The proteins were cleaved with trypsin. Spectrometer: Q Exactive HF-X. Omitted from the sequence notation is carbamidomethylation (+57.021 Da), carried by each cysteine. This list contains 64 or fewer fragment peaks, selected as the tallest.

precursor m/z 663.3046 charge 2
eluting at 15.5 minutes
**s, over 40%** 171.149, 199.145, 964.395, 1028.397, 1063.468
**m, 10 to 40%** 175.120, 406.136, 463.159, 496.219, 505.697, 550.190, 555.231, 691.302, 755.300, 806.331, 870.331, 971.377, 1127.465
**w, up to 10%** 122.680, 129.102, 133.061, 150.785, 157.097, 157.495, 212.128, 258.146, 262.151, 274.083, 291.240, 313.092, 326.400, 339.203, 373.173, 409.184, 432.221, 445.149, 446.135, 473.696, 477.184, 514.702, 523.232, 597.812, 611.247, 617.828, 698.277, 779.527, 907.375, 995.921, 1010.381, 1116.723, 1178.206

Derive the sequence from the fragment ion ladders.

The neutral mass calculated from the precursor m/z 663.3046 and charge 2+ is 1324.595 Da.

y ions in order from the C-terminus, measured from water plus a proton (19.018):
y1 175.120: +156.102 = R
y3 409.184: +234.064 = a gap consistent with M(+15.99) + S
y4 496.219: +87.035 = S
y5 611.247: +115.028 = D
y6 698.277: +87.030 = S
y7 755.300: +57.023 = G
y8 870.331: +115.031 = D
y9 971.377: +101.046 = T
y10 1028.397: +57.020 = G
y11 1127.465: +99.068 = V
Whole peptide (MH+) minus the last y ion: 198.14 = perhaps V + V

That gives [198.14]VGTDGSDS[234.064]R; these steps do not settle the rest.

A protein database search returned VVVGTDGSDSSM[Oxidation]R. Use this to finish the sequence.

198.14: VV, 198.137 by calculation
234.064: SM[Oxidation], 234.067 by calculation
The whole peptide comes to 1324.593 Da, against 1324.595 measured.

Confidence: 0.99
Peak identities:
VG-CO internal 129.102
VG internal 157.097
a2 171.149
y1 175.120
b2 199.145
VGT internal 258.146
VGTD internal 373.173
y3 409.184
y4-CH4SO 432.221
y9-H2O++ 477.184
y4 496.219
y10-H2O++ 505.697
y10++ 514.702
y11-H2O++ 555.231
y5 611.247
y7-CH4SO 691.302
y6 698.277
y7 755.300
y8-CH4SO 806.331
y8 870.331
y9-CH4SO 907.375
y10-CH4SO 964.395
y9 971.377
y10-H2O 1010.381
y10 1028.397
y11-CH4SO 1063.468
y11 1127.465